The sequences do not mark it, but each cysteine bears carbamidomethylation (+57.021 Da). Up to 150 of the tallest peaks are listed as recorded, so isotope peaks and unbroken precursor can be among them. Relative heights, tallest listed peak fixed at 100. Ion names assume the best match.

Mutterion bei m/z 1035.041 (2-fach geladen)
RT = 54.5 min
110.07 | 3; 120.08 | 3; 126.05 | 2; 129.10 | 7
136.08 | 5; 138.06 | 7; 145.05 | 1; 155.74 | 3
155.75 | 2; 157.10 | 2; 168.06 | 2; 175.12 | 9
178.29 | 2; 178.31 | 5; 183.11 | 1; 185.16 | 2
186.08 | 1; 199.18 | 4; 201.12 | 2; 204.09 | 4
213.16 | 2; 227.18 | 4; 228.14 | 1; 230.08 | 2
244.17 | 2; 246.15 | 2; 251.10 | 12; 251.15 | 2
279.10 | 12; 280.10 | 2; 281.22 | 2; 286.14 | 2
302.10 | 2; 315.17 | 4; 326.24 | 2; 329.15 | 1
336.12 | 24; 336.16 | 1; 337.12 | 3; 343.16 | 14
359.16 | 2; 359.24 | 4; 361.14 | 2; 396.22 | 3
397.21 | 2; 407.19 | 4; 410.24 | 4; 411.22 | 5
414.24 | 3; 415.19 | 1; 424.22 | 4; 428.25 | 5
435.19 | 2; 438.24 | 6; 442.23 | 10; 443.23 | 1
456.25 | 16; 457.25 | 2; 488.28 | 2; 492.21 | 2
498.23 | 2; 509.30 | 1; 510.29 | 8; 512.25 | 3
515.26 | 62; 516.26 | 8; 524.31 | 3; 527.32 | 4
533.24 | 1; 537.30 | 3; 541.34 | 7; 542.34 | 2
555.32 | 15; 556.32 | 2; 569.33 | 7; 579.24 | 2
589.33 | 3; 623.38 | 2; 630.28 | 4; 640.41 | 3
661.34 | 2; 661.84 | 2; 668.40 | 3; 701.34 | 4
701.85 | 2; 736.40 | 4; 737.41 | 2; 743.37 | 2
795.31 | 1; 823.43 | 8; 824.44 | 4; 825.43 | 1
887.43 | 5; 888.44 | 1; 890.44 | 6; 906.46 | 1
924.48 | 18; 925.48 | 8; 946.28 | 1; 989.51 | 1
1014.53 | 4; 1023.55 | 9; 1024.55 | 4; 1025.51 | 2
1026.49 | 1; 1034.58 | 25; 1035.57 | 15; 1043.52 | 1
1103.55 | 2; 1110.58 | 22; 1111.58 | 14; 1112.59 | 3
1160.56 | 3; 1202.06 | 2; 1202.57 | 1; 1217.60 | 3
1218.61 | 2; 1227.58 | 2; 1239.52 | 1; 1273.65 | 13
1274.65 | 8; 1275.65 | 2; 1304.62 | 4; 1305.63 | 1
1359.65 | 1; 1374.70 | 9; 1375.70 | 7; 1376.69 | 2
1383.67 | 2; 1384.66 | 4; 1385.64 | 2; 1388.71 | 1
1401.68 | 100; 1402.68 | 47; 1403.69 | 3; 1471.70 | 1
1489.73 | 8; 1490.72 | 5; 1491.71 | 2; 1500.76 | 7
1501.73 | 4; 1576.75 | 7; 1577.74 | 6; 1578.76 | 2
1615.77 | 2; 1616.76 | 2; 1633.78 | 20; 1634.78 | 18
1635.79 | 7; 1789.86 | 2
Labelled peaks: 1401.68 y13, 515.26 y4, 1402.68 y13 13C, 456.25 b5, 343.16 int(LGGD), 175.12 y1, 516.26 y4 13C, 541.34 a6, 1500.76 y14, 569.33 b6, 890.44 y7, 438.24 b5-H2O, 428.25 a5, 199.18 a2, 701.34 y13++, 1304.62 y12, 630.28 y5, 227.18 b2, 1384.66 y13-NH3, 1217.60 y11, 668.40 b7, 120.08 imm. F, 1403.69 y13 13C2, 512.25 int(PSGGNV), 743.37 y6, 1383.67 y13-H2O, 213.16 int(LV), 498.23 y4-NH3, 457.25 b5 13C, 230.08 int(GGD), 1103.55 y9, 701.85 y13++ 13C, 542.34 a6 13C, 185.16 int(LV-CO), 286.14 int(GDL), 228.14 int(LGG), 989.51 y8, 1305.63 y12 13C
Peptide call: ILGGDLVPSGGNVFLDPNER
Assignment confidence: 99%
Chemical formula: C91H145N25O30
Theoretical neutral mass: 2068.0589 Da
Share of listed intensity explained: 41%
Bond coverage: 13 of 19
Order taken from the database: G3-D5, P17-E19

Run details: Digestion of the proteins employed trypsin. Mass spectrometer: Orbitrap Fusion Lumos. Fragmentation method: HCD.